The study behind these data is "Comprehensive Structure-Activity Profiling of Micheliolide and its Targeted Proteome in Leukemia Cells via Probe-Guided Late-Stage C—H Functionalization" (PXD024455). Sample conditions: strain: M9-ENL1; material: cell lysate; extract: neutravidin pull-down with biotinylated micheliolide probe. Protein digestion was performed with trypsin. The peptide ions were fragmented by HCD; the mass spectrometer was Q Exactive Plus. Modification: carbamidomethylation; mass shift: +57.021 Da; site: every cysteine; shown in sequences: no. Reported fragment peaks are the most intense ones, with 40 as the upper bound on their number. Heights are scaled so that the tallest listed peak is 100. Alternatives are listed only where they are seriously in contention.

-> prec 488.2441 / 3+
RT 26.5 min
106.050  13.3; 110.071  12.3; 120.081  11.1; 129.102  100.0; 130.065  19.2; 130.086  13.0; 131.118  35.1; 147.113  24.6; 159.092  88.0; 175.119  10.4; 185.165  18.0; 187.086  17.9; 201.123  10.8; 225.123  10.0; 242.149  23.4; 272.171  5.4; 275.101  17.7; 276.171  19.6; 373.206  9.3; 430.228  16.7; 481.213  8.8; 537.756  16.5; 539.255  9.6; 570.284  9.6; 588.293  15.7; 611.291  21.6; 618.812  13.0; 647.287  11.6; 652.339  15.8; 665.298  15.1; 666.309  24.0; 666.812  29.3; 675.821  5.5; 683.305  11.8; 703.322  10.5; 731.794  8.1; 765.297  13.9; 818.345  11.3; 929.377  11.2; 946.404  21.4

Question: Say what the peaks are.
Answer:
129.10 y1-H2O
666.81 y12-NH3^2+
147.11 y1
666.31 y12-H2O^2+
242.15 b2
611.29 y11^2+
946.40 y9
430.23 y4
537.76 y10^2+
588.29 y6
130.09 y1-NH3
818.35 y8
929.38 y9-NH3
120.08 imm(F)
703.32 y7
225.12 b2-NH3
570.28 y6-H2O
373.21 y3

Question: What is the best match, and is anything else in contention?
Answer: IQFKQDDGTGPEK
Confidence in the match: confident, 99%

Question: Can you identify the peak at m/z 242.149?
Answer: The peak at m/z 242.149 is the ion b2, which here means the first 2 residues (IQ), charge 1+.